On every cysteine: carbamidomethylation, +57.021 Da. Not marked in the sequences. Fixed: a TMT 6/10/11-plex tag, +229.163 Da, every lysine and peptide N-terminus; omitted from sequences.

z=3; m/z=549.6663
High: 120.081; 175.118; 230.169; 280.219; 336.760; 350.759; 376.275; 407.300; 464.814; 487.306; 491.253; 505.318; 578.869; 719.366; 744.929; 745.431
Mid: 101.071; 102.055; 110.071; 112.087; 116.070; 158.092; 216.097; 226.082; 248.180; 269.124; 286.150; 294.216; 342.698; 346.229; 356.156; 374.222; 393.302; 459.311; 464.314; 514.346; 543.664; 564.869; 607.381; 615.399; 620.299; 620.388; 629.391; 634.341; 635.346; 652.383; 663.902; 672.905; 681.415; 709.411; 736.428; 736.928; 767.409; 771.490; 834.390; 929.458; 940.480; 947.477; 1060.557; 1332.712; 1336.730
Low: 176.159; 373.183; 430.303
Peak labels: [(101.07, "Q immonium"), (102.06, "E immonium"), (112.09, "R-NH3 immonium"), (158.09, "y1-NH3"), (175.12, "y1"), (216.10, "internal SQ"), (230.17, "whole tag"), (286.15, "y2-NH3"), (294.22, "b1 2+"), (350.76, "b2 2+"), (373.18, "y3-NH3"), (407.30, "b3 2+"), (464.81, "b4 2+"), (491.25, "y4"), (514.35, "b5 2+"), (543.66, "precursor-H2O 3+"), (578.87, "b6 2+"), (620.30, "y5"), (620.39, "b7-H2O 2+"), (629.39, "b7 2+"), (663.90, "b8-H2O 2+"), (672.91, "b8 2+"), (719.37, "y6"), (736.93, "b9 2+"), (834.39, "y7"), (929.46, "y8-H2O"), (947.48, "y8"), (1060.56, "y9")]
Top hit: KLLDVETSQR (secure)
Molecular formula: C66[13C]8H129N17[15N]2O22; Calculated mass: 1645.9769 Da; Precursor error: +0.1 ppm; Backbone bonds with an ion: 9 of 9; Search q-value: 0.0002; Neutral mass: 1645.977 Da
Apparently also in the isolation window: GSLM[+15.9949]NEDFEK, charge 3, m/z 548.62; its peaks: b2 374.22, y1 376.28, b3 487.31, y2 505.32, b4 634.34, y3 652.38, y4 767.41

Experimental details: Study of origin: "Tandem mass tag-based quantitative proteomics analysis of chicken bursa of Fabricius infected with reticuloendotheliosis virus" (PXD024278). Source organism: Gallus gallus. Experimental condition: strain: specific-pathogen-free chicken; material: bursa of Fabricius; fraction: 5. Digestion enzyme: trypsin. The peptide ions were fragmented by HCD; the mass spectrometer was Q Exactive Plus.